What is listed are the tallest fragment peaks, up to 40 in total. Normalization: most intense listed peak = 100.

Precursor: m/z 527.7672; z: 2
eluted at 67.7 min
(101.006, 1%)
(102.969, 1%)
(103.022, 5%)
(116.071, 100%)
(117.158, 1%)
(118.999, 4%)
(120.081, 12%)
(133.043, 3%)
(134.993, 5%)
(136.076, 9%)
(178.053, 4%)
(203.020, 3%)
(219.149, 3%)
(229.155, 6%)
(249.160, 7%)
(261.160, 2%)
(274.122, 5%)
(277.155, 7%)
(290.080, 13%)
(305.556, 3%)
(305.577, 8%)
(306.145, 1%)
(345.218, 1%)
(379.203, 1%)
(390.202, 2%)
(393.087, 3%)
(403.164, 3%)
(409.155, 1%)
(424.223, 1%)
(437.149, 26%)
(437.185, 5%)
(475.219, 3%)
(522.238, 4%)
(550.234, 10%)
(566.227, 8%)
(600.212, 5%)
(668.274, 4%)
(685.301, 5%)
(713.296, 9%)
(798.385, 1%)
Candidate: YIC[Carbamidomethyl]EFIIP [very high]
Formula: C51H75N9O13S
Theoretical neutral mass: 1053.5205 Da
Mass error: -0.6 ppm
Explained intensity: 78%
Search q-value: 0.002
Protein's organism: Mus musculus
Measured neutral mass: 1053.520 Da
What each peak is: 116.07: y1; 120.08: imm(F); 133.04: imm(C(cam)); 136.08: imm(Y); 229.16: y2; 249.16: a2; 261.16: int FI; 274.12: int IC[Carbamidomethyl]; 277.16: b2; 290.08: int C[Carbamidomethyl]E; 390.20: int EFI; 403.16: int IC[Carbamidomethyl]E; 437.15: int C[Carbamidomethyl]EF; 437.19: b3; 550.23: int IC[Carbamidomethyl]EF; 566.23: b4; 685.30: a5; 713.30: b5

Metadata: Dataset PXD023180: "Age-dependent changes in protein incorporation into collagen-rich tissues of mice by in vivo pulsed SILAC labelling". The sample was taken from Mus musculus. Sample details: treatment: pulsed SILAC heavy lysine diet. The proteins had been digested by trypsin. Peptide fragmentation: HCD.